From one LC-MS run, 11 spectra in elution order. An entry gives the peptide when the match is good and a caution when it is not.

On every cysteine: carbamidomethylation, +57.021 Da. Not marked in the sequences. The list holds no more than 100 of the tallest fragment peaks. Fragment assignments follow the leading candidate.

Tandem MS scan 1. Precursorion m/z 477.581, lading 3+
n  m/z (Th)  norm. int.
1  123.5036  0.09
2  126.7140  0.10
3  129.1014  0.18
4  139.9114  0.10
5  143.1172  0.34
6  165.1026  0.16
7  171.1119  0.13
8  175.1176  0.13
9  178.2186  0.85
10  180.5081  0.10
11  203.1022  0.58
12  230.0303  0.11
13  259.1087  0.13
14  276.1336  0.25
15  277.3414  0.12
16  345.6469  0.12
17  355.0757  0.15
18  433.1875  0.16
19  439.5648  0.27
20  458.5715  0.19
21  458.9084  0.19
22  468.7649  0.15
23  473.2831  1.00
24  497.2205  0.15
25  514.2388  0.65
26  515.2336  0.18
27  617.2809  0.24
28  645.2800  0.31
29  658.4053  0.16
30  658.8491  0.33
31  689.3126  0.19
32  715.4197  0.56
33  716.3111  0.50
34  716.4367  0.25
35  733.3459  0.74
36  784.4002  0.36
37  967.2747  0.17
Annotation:
175.1176	y1
473.2831	y4
514.2388	b4
617.2809	a5
645.2800	b5
715.4197	y5
716.3111	b6
Plausible peptides: {"RNENMAK[+114.0429]GLQR": "99%"}
Mods: a diglycine remnant of ubiquitin on K7
Formula: C56H99N23O19S
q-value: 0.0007
Protein: Signal recognition particle subunit SRP68 (SRP68, Q9UHB9)

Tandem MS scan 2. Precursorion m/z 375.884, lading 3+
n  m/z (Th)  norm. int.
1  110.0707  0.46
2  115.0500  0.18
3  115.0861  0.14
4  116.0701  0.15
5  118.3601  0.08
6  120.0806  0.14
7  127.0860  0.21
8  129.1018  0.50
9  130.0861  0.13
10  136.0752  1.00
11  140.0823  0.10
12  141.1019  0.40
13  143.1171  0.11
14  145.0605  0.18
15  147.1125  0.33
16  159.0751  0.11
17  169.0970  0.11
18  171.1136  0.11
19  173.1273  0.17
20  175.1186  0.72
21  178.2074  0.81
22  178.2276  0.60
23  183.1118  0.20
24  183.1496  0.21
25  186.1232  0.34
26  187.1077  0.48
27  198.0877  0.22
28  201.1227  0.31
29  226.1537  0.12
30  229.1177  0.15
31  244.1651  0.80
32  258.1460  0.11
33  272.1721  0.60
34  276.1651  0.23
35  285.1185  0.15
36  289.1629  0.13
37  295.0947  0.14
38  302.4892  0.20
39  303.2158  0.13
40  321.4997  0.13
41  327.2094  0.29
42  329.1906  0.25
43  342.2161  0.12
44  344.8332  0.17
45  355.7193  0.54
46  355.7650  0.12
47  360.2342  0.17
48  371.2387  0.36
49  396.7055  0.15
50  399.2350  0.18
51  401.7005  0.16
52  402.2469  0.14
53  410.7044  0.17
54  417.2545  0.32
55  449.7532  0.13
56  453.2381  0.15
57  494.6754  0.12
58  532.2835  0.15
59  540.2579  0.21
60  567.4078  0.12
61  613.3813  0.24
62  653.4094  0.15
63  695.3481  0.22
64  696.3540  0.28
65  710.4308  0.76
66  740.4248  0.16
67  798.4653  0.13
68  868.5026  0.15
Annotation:
143.1171	a2
171.1136	b2
175.1186	y1
186.1232	y3^2
258.1460	b3
272.1721	y2
355.7193	y5^2
371.2387	y3
399.2350	y6^2
613.3813	y4
710.4308	y5
868.5026	y7
Plausible peptides: {"LGSASPK[+114.0429]VPR": "99%"}
Mods: a diglycine remnant of ubiquitin on K7
Formula: C48H84N16O15
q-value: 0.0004
Protein: Signal-induced proliferation-associated protein 1 (SIPA1, Q96FS4)

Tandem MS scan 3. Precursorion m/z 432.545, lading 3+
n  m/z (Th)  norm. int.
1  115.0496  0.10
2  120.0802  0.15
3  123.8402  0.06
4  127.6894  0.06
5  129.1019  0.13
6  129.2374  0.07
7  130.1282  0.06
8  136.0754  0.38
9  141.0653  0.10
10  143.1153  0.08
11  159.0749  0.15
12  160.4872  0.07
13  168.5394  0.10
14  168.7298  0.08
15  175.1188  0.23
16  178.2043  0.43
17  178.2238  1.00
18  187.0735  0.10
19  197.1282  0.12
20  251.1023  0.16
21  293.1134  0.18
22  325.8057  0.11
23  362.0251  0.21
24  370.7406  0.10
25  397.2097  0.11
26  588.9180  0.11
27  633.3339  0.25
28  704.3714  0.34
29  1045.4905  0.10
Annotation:
136.0754	immonium Y
159.0749	a2
175.1188	y1
187.0735	b2
633.3339	y4
704.3714	y5
Plausible peptides: {"ADYEIASK[+114.0429]ER": "90%"}
Mods: a diglycine remnant of ubiquitin on K8
Formula: C54H86N16O21
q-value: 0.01
Protein: Putative RNA-binding protein Luc7-like 1 (LUC7L, Q9NQ29)

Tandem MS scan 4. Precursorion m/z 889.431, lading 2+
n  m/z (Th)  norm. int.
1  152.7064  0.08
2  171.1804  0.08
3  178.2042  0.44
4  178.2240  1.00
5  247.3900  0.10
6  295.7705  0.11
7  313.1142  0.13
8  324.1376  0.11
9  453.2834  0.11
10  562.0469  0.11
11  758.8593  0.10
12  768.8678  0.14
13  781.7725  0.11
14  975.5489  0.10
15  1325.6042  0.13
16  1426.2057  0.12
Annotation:
453.2834	b3
1325.6042	y12
Plausible peptides: {"K[+114.0429]PLFCGNSEADQLGK": "55%"}

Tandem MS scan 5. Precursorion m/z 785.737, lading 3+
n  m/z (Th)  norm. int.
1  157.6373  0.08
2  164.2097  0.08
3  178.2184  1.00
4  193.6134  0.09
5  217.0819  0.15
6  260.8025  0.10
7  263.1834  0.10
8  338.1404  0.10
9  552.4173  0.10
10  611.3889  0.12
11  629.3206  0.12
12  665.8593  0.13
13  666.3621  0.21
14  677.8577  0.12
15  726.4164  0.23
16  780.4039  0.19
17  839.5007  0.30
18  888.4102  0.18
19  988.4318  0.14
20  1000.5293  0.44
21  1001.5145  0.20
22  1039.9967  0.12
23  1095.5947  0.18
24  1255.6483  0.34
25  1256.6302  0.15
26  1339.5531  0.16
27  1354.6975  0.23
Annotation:
217.0819	a2
611.3889	y5
677.8577	y11^2
726.4164	y6
839.5007	y7
888.4102	b7
1039.9967	b17-NH3^2
1255.6483	y10
Plausible peptides: {"DETK[+114.0429]TQAIVCQQLDLTHLK": "90%"}
Mods: a diglycine remnant of ubiquitin on K4
Formula: C99H167N29O35S
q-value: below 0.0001
Protein: ATP-binding cassette sub-family E member 1 (ABCE1, P61221)

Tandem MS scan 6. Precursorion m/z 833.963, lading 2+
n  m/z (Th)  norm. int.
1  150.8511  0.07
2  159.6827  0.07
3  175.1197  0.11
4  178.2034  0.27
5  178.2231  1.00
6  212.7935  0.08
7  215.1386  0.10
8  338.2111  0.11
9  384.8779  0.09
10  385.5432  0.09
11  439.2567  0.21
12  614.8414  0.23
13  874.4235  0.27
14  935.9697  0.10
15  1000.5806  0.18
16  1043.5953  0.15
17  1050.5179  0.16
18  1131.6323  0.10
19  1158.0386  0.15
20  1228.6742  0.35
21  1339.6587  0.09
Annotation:
338.2111	b3
439.2567	b4
614.8414	y10^2
1000.5806	y8
1131.6323	y9
1228.6742	y10
Plausible peptides: {"[-17.0265]-QILTPMAQK[+114.0429]EAVIK": "80%", "[-17.0265]-QILTPMAQKEAVIK[+114.0429]": "10%"}
Same sequence; the site is what is uncertain.
Protein: Pumilio homolog 3 (PUM3, Q15397)

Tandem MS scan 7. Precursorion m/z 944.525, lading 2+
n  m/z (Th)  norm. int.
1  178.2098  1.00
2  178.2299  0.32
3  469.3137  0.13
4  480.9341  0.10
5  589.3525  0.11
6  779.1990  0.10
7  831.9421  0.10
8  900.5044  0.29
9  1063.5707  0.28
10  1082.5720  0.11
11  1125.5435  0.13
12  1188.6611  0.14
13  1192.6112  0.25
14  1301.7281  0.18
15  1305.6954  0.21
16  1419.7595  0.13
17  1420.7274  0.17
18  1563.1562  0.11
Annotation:
469.3137	b3
589.3525	y5
900.5044	y8
1063.5707	y9
1192.6112	y10
1305.6954	y11
Plausible peptides: {"LIK[+114.0429]NIEYPVDLEISK": "90%"}
Mods: a diglycine remnant of ubiquitin on K3
Formula: C86H142N20O27
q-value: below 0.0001
Protein: Ubiquitin carboxyl-terminal hydrolase 10 (USP10, Q14694)

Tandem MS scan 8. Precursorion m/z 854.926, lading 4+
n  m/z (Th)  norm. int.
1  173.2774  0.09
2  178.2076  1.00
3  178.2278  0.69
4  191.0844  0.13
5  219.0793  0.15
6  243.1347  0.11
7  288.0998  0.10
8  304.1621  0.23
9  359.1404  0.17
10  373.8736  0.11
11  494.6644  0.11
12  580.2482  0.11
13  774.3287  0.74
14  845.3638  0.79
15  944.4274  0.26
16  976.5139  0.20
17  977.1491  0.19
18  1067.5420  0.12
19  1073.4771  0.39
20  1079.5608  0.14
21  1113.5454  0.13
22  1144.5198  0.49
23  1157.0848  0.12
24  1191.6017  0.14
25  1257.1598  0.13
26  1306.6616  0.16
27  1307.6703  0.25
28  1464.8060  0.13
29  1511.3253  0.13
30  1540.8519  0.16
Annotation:
191.0844	a2
219.0793	b2
243.1347	LE internal
288.0998	b3-H2O
304.1621	y2
359.1404	b4-H2O
774.3287	y6
845.3638	y7
944.4274	y8
1073.4771	y9
1144.5198	y10
1306.6616	y23^2
Plausible peptides: {"MSSALESVTVSDRPLGVSITK[+114.0429]AEVAPEEDER": "90%"}
Mods: a diglycine remnant of ubiquitin on K21
Formula: C142H238N40O55S
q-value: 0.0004
Protein: Cyclic AMP-dependent transcription factor ATF-3 (ATF3, P18847)

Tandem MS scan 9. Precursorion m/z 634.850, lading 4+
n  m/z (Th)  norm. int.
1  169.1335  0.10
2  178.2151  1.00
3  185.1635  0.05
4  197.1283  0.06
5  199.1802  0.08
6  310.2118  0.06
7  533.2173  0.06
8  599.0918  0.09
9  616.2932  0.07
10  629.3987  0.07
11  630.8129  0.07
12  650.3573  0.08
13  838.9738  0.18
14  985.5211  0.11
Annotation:
629.3987	y5
650.3573	y10^2
985.5211	y16^2
Plausible peptides: {"SGPVILADEIKNPAMEK[+114.0429]LELVR": "35%", "SGPVILADEIK[+114.0429]NPAMEKLELVR": "25%"}
Same sequence; the site is what is uncertain.

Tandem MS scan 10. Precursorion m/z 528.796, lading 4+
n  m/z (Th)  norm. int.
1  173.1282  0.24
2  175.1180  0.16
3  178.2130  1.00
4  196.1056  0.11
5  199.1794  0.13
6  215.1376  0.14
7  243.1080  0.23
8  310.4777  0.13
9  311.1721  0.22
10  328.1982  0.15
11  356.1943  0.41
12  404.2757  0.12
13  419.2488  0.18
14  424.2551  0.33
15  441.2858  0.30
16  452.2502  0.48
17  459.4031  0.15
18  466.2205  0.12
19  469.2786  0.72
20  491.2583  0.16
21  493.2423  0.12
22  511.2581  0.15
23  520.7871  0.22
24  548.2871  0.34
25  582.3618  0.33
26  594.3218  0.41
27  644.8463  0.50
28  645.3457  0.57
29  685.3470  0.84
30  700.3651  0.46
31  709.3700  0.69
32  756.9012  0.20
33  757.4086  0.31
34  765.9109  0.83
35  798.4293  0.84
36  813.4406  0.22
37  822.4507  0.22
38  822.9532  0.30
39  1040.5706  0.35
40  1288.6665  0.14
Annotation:
175.1180	y1
243.1080	GAN internal
328.1982	a4
356.1943	b4
419.2488	y3
441.2858	a5
452.2502	b5-NH3
469.2786	b5
491.2583	TFK[+114.0429] internal
520.7871	y7^2
548.2871	y4
582.3618	b6
594.3218	y8^2
644.8463	y9^2
645.3457	y9^2+i
685.3470	y5
700.3651	y10-H2O^2
709.3700	y10^2
756.9012	y11-H2O^2
757.4086	y11-H2O^2+i
765.9109	y11^2
798.4293	y6
813.4406	y12-H2O^2
822.4507	y12^2
822.9532	y12^2+i
1040.5706	y7
Plausible peptides: {"LGANILLETFK[+114.0429]IHEMIR": "99%"}
Mods: a diglycine remnant of ubiquitin on K11
Formula: C95H158N26O26S
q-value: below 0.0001
Protein: Fanconi anemia group I protein (FANCI, Q9NVI1)

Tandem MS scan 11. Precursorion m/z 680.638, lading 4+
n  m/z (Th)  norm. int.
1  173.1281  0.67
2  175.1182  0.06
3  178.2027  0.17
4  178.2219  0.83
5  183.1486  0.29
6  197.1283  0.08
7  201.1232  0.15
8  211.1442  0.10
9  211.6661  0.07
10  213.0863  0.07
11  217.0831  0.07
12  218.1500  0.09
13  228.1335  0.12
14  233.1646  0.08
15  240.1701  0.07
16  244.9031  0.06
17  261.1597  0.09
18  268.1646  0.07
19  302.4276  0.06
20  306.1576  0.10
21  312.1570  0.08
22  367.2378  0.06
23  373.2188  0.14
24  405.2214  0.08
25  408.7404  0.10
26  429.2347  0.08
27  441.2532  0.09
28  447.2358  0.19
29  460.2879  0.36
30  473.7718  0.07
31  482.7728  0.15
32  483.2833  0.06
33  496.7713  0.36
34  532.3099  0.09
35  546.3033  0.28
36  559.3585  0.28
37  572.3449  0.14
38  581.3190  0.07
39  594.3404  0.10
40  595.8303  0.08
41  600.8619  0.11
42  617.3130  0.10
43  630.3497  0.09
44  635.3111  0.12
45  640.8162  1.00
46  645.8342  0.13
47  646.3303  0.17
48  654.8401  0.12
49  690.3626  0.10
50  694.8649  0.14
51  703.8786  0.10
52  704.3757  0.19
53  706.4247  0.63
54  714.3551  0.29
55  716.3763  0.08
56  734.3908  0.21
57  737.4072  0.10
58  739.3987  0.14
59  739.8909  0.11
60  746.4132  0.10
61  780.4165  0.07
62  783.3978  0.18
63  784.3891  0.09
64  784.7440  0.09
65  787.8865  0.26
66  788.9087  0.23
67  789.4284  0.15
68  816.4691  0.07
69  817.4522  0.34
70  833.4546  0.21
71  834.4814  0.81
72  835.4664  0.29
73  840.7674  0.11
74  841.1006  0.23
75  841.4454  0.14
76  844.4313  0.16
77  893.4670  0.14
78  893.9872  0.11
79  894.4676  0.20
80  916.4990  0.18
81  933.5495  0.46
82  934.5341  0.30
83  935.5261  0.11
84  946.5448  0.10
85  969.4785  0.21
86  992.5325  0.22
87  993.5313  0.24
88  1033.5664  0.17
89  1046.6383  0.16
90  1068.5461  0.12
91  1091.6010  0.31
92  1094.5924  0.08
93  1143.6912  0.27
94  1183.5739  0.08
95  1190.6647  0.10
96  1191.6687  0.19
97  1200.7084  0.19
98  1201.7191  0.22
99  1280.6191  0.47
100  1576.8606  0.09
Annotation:
197.1283	b2
201.1232	y2-NH3
218.1500	y2
268.1646	LGP internal
429.2347	VSEL internal
460.2879	y3
496.7713	b9^2
546.3033	b10^2
559.3585	y4
572.3449	y9^2
594.3404	b5
595.8303	b11^2
600.8619	y10^2
630.3497	b12-H2O^2
694.8649	b13-H2O^2
703.8786	b13^2
706.4247	y5
780.4165	b15-NH3^2
817.4522	y6-NH3
834.4814	y6
893.9872	b17^2
933.5495	y7
934.5341	b18-H2O^2
992.5325	b9
993.5313	b9+i
1046.6383	y8
1091.6010	b10
1143.6912	y9
1190.6647	b11
1200.7084	y10
1201.7191	y10+i
1576.8606	b15
Plausible peptides: {"VPFIHVGNQVVSELGPIVQFVK[+114.0429]AK": "99%"}
Mods: a diglycine remnant of ubiquitin on K22
Formula: C127H203N33O33
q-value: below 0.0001
Protein: Metaxin-2 (MTX2, O75431)

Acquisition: Source species: Homo sapiens. Recorded for this sample: strain: HEK293T; material: cells; genotype: mysterin RING finger mutant (H4014N) overexpression; extract: K-ε-GG ubiquitin remnant peptide enrichment. The proteins were cleaved with trypsin. The mass spectrometer used was Orbitrap Fusion Lumos, with HCD as the fragmentation method.